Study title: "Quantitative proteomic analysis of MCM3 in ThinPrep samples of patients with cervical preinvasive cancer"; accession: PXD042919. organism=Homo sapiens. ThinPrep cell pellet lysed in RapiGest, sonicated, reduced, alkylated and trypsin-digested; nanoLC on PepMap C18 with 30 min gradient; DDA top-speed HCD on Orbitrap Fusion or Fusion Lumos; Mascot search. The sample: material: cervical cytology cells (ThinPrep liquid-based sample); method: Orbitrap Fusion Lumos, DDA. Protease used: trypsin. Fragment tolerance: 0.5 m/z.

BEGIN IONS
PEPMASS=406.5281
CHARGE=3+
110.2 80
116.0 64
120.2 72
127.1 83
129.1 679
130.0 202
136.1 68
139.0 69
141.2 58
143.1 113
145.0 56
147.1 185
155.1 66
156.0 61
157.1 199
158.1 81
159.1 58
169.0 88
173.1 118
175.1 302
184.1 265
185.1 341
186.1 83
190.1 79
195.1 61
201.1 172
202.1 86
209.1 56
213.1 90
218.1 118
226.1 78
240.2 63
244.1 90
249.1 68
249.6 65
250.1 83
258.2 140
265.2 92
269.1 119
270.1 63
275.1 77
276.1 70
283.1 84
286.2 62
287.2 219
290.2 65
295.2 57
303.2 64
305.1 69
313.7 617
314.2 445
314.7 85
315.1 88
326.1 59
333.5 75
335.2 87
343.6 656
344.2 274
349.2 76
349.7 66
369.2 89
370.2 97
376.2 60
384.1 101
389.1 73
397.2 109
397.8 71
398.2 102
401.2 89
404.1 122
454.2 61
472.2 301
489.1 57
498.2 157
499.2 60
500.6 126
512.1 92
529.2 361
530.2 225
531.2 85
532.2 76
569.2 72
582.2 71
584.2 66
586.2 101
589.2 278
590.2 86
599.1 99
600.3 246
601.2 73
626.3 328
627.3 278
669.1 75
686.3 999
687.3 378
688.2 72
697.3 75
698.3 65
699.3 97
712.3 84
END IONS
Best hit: GC[Carbamidomethyl]GSGLPGKNDR
Confidence: confident
Modified residues: carbamidomethylation on C2
Formula: C47H80N18O18S
Source protein: Ly6/PLAUR domain-containing protein 3 (LYPD3, O95274)
Assigned peaks: 686.3: y6 or b8; 343.6: y6 2+ or b8 2+; 175.1: y1; 472.2: y9 2+; 589.2: y5; 404.1: y3; 218.1: b2; 590.2: y5 13C; 190.1: a2; 275.1: b3; 290.2: y2